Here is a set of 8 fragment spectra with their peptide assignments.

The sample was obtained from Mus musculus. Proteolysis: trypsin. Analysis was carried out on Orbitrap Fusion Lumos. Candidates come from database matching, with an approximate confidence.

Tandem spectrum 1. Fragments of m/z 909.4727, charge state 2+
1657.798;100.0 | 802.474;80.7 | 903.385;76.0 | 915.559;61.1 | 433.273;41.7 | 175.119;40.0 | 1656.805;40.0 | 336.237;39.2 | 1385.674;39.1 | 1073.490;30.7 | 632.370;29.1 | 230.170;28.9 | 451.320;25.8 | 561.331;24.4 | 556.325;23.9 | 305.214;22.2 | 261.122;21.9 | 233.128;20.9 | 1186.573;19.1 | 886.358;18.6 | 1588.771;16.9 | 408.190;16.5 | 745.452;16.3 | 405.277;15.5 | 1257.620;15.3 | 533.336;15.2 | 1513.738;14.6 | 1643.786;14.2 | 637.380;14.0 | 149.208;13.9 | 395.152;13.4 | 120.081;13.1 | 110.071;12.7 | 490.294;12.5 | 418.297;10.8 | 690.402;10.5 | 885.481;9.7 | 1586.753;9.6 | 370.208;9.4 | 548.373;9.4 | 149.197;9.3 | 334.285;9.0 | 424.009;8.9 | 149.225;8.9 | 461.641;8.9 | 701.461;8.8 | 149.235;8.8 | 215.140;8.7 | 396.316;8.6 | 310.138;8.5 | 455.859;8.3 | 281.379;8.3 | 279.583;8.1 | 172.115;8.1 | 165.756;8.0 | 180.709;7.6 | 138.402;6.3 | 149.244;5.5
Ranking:
* [+304.2071]-QGAALGIPYFTAC[+45.9877]R (fairly confident, 90%)
Ion assignments: 802.474: b6, 903.385: y7, 915.559: b7, 433.273: b1, 175.119: y1, 1385.674: y13, 1073.490: y9, 632.370: b4, 561.331: b3, 305.214: cleaved tag, 261.122: internal PY, 233.128: internal PY-CO, 1186.573: y10, 886.358: y7-NH3, 408.190: internal PYF, 745.452: b5, 405.277: a1, 1257.620: y11, 533.336: a3, 395.152: y3, 120.081: Imm-F, 490.294: b2

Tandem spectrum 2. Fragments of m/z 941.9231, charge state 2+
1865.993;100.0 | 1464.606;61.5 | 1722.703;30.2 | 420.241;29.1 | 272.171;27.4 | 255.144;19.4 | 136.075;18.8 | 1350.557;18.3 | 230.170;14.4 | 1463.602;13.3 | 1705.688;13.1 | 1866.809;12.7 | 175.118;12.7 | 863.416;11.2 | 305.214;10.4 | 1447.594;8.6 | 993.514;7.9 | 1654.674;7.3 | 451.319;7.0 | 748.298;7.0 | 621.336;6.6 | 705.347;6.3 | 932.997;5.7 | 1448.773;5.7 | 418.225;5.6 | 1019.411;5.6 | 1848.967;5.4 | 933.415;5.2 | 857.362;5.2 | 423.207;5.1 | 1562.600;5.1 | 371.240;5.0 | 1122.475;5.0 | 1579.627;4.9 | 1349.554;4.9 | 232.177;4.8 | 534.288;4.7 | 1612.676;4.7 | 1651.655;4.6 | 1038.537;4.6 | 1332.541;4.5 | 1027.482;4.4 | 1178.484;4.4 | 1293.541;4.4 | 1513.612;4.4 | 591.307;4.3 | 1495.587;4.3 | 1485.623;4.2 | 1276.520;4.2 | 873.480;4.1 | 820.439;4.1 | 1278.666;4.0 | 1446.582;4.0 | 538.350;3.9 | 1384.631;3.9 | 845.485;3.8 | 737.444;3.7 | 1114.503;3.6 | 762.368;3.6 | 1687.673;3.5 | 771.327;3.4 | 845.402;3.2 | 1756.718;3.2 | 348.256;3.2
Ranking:
* [+304.2071]-DNGNGTYSC[+45.9877]SYVPR (fairly confident, 90%)
Ion assignments: 420.241: b1, 272.171: y2, 255.144: y2-NH3, 136.075: Imm-Y, 1463.602: y13, 175.118: y1, 863.416: b6, 305.214: cleaved tag, 621.336: y5, 705.347: b4, 933.415: prec-NH3^2+, 857.362: y7, 371.240: y3, 534.288: b2, 591.307: b3, 1495.587: b11-NH3, 1446.582: y13-NH3, 762.368: b5, 845.402: b6-H2O

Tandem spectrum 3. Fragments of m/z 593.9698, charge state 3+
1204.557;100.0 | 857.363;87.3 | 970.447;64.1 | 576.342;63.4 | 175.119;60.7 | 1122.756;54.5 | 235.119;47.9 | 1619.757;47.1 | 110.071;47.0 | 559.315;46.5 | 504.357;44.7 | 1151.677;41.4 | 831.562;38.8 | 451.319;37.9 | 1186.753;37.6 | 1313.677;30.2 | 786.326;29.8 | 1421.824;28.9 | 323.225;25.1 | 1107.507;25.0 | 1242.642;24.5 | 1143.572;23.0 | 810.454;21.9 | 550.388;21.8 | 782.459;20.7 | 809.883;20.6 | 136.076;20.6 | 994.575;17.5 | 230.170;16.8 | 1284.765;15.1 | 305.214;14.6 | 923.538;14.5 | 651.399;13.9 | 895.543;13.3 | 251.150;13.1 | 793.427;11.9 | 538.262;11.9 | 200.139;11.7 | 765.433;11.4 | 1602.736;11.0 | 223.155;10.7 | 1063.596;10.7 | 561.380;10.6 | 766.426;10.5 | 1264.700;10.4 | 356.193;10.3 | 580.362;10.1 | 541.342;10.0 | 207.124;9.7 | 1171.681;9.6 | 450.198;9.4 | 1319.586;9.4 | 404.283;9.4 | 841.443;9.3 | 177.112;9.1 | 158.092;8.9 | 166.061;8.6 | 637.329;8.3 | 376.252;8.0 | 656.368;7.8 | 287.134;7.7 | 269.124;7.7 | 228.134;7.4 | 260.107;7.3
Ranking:
* [+304.2071]-RDPHLAC[+45.9877]VAYER (fairly confident, 90%)
Ion assignments: 1204.557: y10, 857.363: y7, 970.447: y8, 576.342: b2, 175.119: y1, 235.119: internal PH, 110.071: Imm-H, 559.315: b2-NH3, 1313.677: b9, 786.326: y6, 1107.507: y9, 1242.642: b8, 1143.572: b7, 810.454: b4, 782.459: a4, 136.076: Imm-Y, 994.575: b6, 305.214: cleaved tag, 923.538: b5, 895.543: a5, 251.150: internal HL, 793.427: b4-NH3, 538.262: y4, 223.155: internal HL-CO, 207.124: internal PH-CO, 450.198: y3-NH3, 1319.586: y11, 158.092: y1-NH3, 637.329: y5, 656.368: b3-NH3, 287.134: y2-NH3

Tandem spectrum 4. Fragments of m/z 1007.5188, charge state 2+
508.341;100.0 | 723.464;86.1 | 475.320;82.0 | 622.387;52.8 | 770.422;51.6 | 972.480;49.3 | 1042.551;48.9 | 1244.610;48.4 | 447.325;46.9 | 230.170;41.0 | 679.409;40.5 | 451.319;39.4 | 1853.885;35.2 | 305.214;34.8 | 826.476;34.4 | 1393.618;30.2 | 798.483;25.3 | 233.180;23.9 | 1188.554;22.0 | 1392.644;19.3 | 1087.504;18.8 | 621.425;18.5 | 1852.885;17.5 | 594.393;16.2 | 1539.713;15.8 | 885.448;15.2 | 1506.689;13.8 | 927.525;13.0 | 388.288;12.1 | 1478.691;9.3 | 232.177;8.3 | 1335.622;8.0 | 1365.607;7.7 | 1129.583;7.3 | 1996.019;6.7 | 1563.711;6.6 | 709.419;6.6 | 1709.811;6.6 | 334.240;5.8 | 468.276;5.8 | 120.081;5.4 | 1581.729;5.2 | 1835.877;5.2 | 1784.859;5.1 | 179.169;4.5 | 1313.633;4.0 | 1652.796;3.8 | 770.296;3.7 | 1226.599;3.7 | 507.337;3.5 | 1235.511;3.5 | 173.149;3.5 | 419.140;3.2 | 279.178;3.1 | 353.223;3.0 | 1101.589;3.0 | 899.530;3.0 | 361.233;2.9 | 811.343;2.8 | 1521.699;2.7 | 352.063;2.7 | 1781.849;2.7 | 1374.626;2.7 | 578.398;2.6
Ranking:
* [+304.2071]-GIFGFTDSDC[+45.9877]IGK[+304.2071] (fairly confident, 90%)
Ion assignments: 508.341: y2, 475.320: b2, 622.387: b3, 770.422: y4, 972.480: y6, 1042.551: b7, 1244.610: b9, 447.325: a2, 679.409: b4, 451.319: y1, 305.214: cleaved tag, 826.476: b5, 1393.618: b10, 798.483: a5, 1188.554: y8, 1392.644: y10, 1087.504: y7, 621.425: y3, 594.393: a3, 1539.713: y11, 885.448: y5, 1506.689: b11, 927.525: b6, 1478.691: a11, 1335.622: y9, 1365.607: a10, 1129.583: b8, 1563.711: b12, 334.240: a1, 120.081: Imm-F, 1652.796: y12, 1226.599: b9-H2O, 419.140: internal TDSD, 1101.589: a8, 899.530: a6, 1521.699: y11-H2O, 352.063: internal SDC[+45.9877], 1374.626: y10-H2O

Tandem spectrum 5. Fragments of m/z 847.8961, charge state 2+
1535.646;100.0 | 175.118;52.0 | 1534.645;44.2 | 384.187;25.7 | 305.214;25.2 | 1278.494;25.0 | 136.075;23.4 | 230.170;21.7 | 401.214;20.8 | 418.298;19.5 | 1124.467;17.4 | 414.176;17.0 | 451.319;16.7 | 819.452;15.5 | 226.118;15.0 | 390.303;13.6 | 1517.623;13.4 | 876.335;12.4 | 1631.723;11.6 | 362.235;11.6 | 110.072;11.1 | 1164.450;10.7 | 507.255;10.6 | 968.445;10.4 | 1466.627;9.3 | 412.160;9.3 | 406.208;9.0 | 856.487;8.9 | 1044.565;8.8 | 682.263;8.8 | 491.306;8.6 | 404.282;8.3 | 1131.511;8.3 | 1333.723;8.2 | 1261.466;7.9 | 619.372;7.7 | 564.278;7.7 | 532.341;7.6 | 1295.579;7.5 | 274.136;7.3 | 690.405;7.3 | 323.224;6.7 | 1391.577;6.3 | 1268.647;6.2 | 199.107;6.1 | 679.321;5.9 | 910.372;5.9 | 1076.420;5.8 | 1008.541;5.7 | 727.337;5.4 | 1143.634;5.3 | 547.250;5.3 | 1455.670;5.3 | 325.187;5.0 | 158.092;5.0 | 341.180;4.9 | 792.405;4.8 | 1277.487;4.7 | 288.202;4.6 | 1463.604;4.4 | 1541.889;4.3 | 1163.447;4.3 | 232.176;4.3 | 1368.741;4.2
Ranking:
* [+304.2071]-LNSAEC[+45.9877]YYPER (fairly confident, 90%)
Ion assignments: 175.118: y1, 384.187: y3-NH3, 305.214: cleaved tag, 136.075: Imm-Y, 401.214: y3, 418.298: b1, 819.452: b5, 390.303: a1, 876.335: y6, 968.445: b6, 1131.511: b7, 619.372: b3, 564.278: y4, 532.341: b2, 690.405: b4, 1076.420: y8, 727.337: y5, 547.250: y4-NH3, 158.092: y1-NH3, 1277.487: y10, 1163.447: y9

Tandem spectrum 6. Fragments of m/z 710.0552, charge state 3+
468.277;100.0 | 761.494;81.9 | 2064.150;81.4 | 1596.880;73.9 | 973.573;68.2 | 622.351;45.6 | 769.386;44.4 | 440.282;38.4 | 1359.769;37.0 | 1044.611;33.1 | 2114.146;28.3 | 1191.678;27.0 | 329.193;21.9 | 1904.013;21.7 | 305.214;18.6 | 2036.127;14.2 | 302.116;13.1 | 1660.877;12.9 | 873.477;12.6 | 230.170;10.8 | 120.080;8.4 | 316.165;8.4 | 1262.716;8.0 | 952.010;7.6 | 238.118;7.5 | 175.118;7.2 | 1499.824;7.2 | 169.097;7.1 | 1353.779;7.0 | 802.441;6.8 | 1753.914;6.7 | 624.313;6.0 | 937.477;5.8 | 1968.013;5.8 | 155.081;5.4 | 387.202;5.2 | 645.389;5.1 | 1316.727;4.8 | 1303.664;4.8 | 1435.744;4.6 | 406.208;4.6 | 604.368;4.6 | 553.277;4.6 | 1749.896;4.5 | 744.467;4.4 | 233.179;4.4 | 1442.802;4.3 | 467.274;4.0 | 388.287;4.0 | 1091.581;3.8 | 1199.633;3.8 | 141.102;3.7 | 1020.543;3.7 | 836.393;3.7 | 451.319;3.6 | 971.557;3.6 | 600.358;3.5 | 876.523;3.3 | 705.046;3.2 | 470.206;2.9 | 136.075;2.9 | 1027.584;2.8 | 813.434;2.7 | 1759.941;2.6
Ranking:
* [+304.2071]-YPGM[+15.9949]PAFAPDK[+304.2071]PGR (confident, 99%)
PTMs: a TMTpro tag on the N-terminus, oxidation on M4 and a TMTpro tag on K11; Chemical formula: C85[13C]14H152N20[15N]4O25S; Precursor mass error: +0.3 ppm; Order not shown by the fragments: P2-G3, P12-G13
Ion assignments: 468.277: b1, 761.494: y4, 1596.880: y13-CH4SO, 973.573: y6, 622.351: b3, 769.386: b4, 440.282: a1, 1359.769: y10, 1044.611: y7, 1191.678: y8, 329.193: y3, 305.214: cleaved tag, 302.116: internal PGM[+15.9949], 1660.877: y13, 873.477: b6-CH4SO, 120.080: Imm-F, 316.165: internal PAF, 1262.716: y9, 175.118: y1, 1499.824: y12-CH4SO, 169.097: internal PA, 802.441: b5-CH4SO, 937.477: b6, 155.081: internal PG, 387.202: internal PAFA, 645.389: internal PDK[+304.2071], 1303.664: b10-CH4SO, 744.467: y4-NH3, 1442.802: y11-CH4SO, 1091.581: b8-CH4SO, 141.102: internal PA-CO, 1020.543: b7-CH4SO, 876.523: y5, 470.206: internal PGM[+15.9949]PA, 136.075: Imm-Y, 1027.584: y7-NH3

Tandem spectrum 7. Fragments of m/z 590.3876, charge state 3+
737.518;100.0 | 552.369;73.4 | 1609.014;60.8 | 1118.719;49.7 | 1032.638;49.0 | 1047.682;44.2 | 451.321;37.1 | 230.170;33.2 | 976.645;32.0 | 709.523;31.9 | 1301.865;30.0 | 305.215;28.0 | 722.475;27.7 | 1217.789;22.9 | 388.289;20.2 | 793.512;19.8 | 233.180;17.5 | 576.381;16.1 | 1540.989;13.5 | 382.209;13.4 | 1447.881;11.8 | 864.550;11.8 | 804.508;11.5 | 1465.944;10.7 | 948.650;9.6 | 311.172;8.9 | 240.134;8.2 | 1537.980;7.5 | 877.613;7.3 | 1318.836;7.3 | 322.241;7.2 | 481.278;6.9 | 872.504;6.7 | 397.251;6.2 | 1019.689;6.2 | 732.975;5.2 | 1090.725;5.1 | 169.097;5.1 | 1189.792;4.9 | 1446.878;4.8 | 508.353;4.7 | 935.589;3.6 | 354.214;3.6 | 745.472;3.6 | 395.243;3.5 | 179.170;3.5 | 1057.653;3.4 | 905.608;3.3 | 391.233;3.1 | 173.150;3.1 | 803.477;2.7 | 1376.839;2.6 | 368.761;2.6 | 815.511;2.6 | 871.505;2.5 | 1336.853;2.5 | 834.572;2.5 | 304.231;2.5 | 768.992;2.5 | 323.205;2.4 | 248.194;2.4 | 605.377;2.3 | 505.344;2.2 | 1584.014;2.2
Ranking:
* [+304.2071]-K[+304.2071]PAAAAVTK[+304.2071] (confident, 99%)
PTMs: a TMTpro tag on the N-terminus, a TMTpro tag on K1 and a TMTpro tag on K9; Chemical formula: C62[13C]21H144N14[15N]6O20; Precursor mass error: +1.0 ppm; Order not shown by the fragments: none
Ion assignments: 737.518: b1, 552.369: y2, 1118.719: b6, 1032.638: y8, 1047.682: b5, 451.321: y1, 976.645: b4, 709.523: a1, 305.215: cleaved tag, 722.475: y4, 1217.789: b7, 793.512: y5, 382.209: internal PAAAA, 864.550: y6, 948.650: a4, 311.172: internal PAAA, 240.134: internal PAA, 877.613: a3, 1318.836: b8, 481.278: internal PAAAAV, 1019.689: a5, 1090.725: a6, 169.097: internal PA, 1189.792: a7, 935.589: y7, 905.608: b3, 834.572: b2

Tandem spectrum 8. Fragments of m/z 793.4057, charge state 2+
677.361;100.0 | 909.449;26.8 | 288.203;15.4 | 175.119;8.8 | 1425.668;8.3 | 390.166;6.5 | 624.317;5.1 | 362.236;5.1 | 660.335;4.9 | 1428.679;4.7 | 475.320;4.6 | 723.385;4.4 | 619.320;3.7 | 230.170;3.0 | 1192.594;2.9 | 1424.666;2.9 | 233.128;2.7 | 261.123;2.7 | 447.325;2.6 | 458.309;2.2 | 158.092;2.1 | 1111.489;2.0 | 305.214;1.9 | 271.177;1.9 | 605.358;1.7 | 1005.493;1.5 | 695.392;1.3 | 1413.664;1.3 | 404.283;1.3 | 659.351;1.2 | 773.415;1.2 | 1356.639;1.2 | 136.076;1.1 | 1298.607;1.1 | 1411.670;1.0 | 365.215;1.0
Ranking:
* [+304.2071]-GIC[+45.9877]VADPYEIR (fairly confident, 90%)
Ion assignments: 677.361: y5, 909.449: b6, 288.203: y2, 175.119: y1, 390.166: internal PYE, 624.317: b3, 362.236: b1, 660.335: y5-NH3, 475.320: b2, 723.385: b4, 233.128: internal PY-CO, 261.123: internal PY, 447.325: a2, 158.092: y1-NH3, 1111.489: y9, 305.214: cleaved tag, 271.177: y2-NH3, 695.392: a4, 659.351: y5-H2O, 136.076: Imm-Y, 1298.607: b9